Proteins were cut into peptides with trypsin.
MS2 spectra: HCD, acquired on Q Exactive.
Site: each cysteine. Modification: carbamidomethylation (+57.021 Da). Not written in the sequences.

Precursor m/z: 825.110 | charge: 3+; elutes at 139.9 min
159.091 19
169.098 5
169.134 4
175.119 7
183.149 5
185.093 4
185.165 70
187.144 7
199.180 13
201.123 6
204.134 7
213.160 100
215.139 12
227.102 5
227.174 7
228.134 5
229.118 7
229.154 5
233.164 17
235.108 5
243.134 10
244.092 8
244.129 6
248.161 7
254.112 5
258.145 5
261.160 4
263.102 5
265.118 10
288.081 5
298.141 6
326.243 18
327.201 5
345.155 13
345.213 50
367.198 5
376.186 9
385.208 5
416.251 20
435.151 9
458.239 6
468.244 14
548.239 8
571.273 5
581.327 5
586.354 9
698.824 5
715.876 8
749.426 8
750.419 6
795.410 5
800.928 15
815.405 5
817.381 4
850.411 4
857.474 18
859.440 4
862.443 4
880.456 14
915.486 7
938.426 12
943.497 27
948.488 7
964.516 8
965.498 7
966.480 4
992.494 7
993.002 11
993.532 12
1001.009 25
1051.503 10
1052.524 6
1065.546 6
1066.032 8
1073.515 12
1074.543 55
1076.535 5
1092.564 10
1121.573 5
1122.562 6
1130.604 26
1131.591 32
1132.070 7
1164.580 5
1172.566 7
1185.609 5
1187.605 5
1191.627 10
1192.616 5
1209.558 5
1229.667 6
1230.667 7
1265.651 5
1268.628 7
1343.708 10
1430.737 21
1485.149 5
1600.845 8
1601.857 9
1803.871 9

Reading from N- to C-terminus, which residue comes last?
Lysine, i.e. K.

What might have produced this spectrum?
1) VLIFDGDLGLSNVHLMYGIAPTK 99%

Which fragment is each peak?
mz,ion
169.098,internal AP
185.165,a(2)
199.180,internal LI-CO
201.123,internal LS
213.160,b(2)
227.174,internal LI
229.118,internal DL
233.164,internal IF-CO
235.108,internal FD-CO
248.161,y(2)
258.145,internal GLS
261.160,internal IF
263.102,internal FD
288.081,internal DGD
326.243,b(3)
327.201,y(3)-H2O
345.213,y(3)
376.186,internal IFD
416.251,y(4)
435.151,internal FDGD
586.354,y(6)
715.876,y(13) 2+
749.426,y(7)
800.928,y(15) 2+
857.474,y(16) 2+
862.443,y(8)-H2O
880.456,y(8)
943.497,y(18) 2+
992.494,y(19)-NH3 2+
993.002,y(19)-NH3 2+ isotope
993.532,y(9)
1001.009,y(19) 2+
1065.546,y(20)-H2O 2+
1066.032,y(20)-NH3 2+
1074.543,y(20) 2+
1122.562,y(21)-NH3 2+
1130.604,b(11)
1229.667,y(11)
1230.667,y(11) isotope
1343.708,b(13)
1430.737,y(13)
1600.845,y(15)
1601.857,y(15) isotope

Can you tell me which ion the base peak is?
m/z 213.160 is assigned as b(2), that is, the first 2 residues (VL), charge 1+.

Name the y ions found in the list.
y2, y3, y4, y6, y7, y8, y9, y11, y13, y15, y16, y18, y19 and y20.

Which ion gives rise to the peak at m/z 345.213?
The ion y(3) accounts for m/z 345.213: the last 3 residues (PTK), charge 1+.